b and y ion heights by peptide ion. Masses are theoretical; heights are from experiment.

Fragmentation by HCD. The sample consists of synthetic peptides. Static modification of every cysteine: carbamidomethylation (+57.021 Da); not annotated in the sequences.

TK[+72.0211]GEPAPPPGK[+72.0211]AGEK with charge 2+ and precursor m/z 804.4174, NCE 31
147.113 <5> "y1"
276.155 <2> "y2"
302.171 <55> "b2"
333.177 <6> "y3"
359.193 <33> "b3"
379.706 <1> "y7++"
404.214 <4> "y4"
476.759 <25> "y9++"
488.235 <38> "b4"
512.277 <1> "y10++"
560.803 <3> "y11++"
585.288 <3> "b5"
604.330 <2> "y5"
656.325 <9> "b6"
661.352 <3> "y6"
666.843 <1> "b13++"
753.378 <2> "b7"
758.404 <12> "y7"
850.430 <1> "b8"
855.457 <17> "y8"
947.483 <1> "b9"
952.510 <100> "y9"
1004.505 <1> "b10"
1023.547 <3> "y10"
1120.600 <55> "y11"
1204.621 <2> "b11"
1249.642 <1> "y12"
1275.658 <1> "b12"
1306.664 <22> "y13"

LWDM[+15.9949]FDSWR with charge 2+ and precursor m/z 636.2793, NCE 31
175.119 <98> "y1"
300.171 <53> "b2"
361.198 <18> "y2"
415.198 <41> "b3"
429.184 <3> "y6++"
448.230 <50> "y3"
563.257 <36> "y4"
709.301 <18> "b5"
710.326 <57> "y5"
857.361 <26> "y6"
972.388 <100> "y7"
1158.467 <9> "y8"

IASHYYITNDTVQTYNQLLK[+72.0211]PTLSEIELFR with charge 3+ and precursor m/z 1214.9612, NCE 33
175.119 <13> "y1"
185.128 <1> "b2"
322.187 <2> "y2"
409.219 <3> "b4"
435.271 <5> "y3"
564.314 <5> "y4"
572.283 <8> "b5"
602.832 <2> "y10++"
640.301 <2> "b11++"
677.398 <7> "y5"
735.346 <12> "b6"
848.430 <12> "b7"
893.473 <8> "y7"
949.478 <3> "b8"
1006.557 <4> "y8"
1006.971 <4> "b17++"
1063.513 <4> "b18++"
1063.521 <4> "b9"
1107.604 <5> "y9"
1178.548 <6> "b10"
1204.657 <100> "y10"
1279.595 <4> "b11"
1378.664 <6> "b12"
1404.773 <24> "y11"
1506.722 <5> "b13"
1517.857 <18> "y12"
1607.770 <2> "b14"
1630.941 <5> "y13"
1873.043 <3> "y15"
1884.876 <2> "b16"

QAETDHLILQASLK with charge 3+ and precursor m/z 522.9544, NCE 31
147.113 <100> "y1"
200.103 <13> "b2"
260.197 <34> "y2"
347.229 <27> "y3"
386.750 <3> "y7++"
418.266 <42> "y4"
443.292 <1> "y8++"
454.727 <12> "b8++"
511.821 <56> "y9++"
546.325 <45> "y5"
569.335 <16> "y10++"
619.859 <27> "y11++"
654.333 <5> "b12++"
659.409 <75> "y6"
682.279 <1> "b6"
684.380 <35> "y12++"
710.875 <2> "b13++"
719.899 <13> "y13++"
772.493 <62> "y7"
885.577 <7> "y8"
908.447 <1> "b8"
1021.531 <9> "b9"

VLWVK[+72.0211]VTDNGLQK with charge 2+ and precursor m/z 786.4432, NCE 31
147.113 <75> "y1"
213.160 <26> "b2"
275.171 <14> "y2"
388.255 <1> "y3"
399.239 <74> "b3"
445.277 <11> "y4"
498.307 <31> "b4"
507.287 <2> "b8++"
537.793 <6> "y9++"
559.320 <23> "y5"
564.308 <2> "b9++"
587.327 <2> "y10++"
649.361 <11> "b11++"
674.347 <22> "y6"
680.367 <7> "y11++"
698.424 <8> "b5"
775.394 <61> "y7"
797.492 <4> "b6"
874.463 <100> "y8"
1013.567 <1> "b8"
1074.579 <85> "y9"
1173.647 <62> "y10"
1184.631 <2> "b10"
1359.727 <14> "y11"

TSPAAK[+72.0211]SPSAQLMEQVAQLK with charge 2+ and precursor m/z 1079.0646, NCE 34
147.113 <12> "y1"
189.087 <4> "b2"
260.197 <11> "y2"
286.140 <5> "b3"
357.177 <15> "b4"
388.255 <9> "y3"
428.214 <13> "b5"
459.293 <29> "y4"
558.361 <17> "y5"
628.330 <9> "b6"
686.420 <16> "y6"
715.362 <6> "b7"
721.887 <6> "y13++"
800.388 <7> "b15++"
815.462 <16> "y7"
946.503 <21> "y8"
985.025 <5> "y18++"
1059.587 <15> "y9"
1187.645 <14> "y10"
1258.682 <10> "y11"
1345.714 <10> "y12"
1442.767 <100> "y13"
1529.799 <53> "y14"
1729.915 <15> "y15"
1800.952 <5> "y16"

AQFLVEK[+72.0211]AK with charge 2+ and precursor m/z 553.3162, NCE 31
147.113 <6> "y1"
200.103 <100> "b2"
218.150 <8> "y2"
323.692 <1> "y5++"
347.171 <25> "b3"
380.234 <1> "y6++"
418.266 <21> "y3"
453.768 <1> "y7++"
460.255 <3> "b4"
480.263 <1> "b8++"
517.798 <1> "y8++"
547.309 <34> "y4"
559.324 <1> "b5"
646.377 <49> "y5"
688.366 <1> "b6"
759.461 <41> "y6"
906.529 <81> "y7"
959.520 <1> "b8"

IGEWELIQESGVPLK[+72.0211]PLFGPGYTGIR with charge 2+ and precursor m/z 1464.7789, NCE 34
171.113 <7> "b2"
175.119 <17> "y1"
300.155 <13> "b3"
345.224 <9> "y3"
446.272 <6> "y4"
486.235 <12> "b4"
615.277 <38> "b5"
728.361 <29> "b6"
763.410 <17> "y7"
820.431 <31> "y8"
841.445 <11> "b7"
967.500 <13> "y9"
969.504 <8> "b8"
1160.615 <13> "b21++"
1177.636 <82> "y11"
1377.723 <9> "b25++"
1377.753 <9> "y12"
1587.889 <100> "y14"
1743.979 <5> "y16"
1831.011 <5> "y17"
1960.054 <6> "y18"
1962.058 <5> "b17"

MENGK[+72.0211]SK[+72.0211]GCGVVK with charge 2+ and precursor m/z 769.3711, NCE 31
147.113 <100> "y1"
246.181 <63> "y2"
261.090 <32> "b2"
345.250 <15> "y3"
360.155 <4> "b6++"
402.271 <31> "y4"
432.155 <3> "b4"
568.739 <5> "b9++"
619.323 <32> "y6"
703.851 <16> "y12++"
1163.609 <7> "y10"

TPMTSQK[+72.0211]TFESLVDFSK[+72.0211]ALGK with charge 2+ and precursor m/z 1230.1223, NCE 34
147.113 <46> "y1"
199.108 <37> "b2"
204.134 <70> "y2"
317.218 <96> "y3"
330.148 <61> "b3"
388.255 <88> "y4"
431.196 <66> "b4"
518.228 <11> "b5"
588.372 <50> "y5"
646.286 <33> "b6"
675.404 <74> "y6"
822.472 <87> "y7"
846.403 <55> "b7"
937.499 <100> "y8"
947.450 <20> "b8"
1036.567 <64> "y9"
1149.651 <34> "y10"
1223.561 <29> "b10"
1236.683 <70> "y11"
1365.726 <55> "y12"
1512.794 <56> "y13"
1613.842 <74> "y14"
1637.773 <12> "b14"
1813.958 <31> "y15"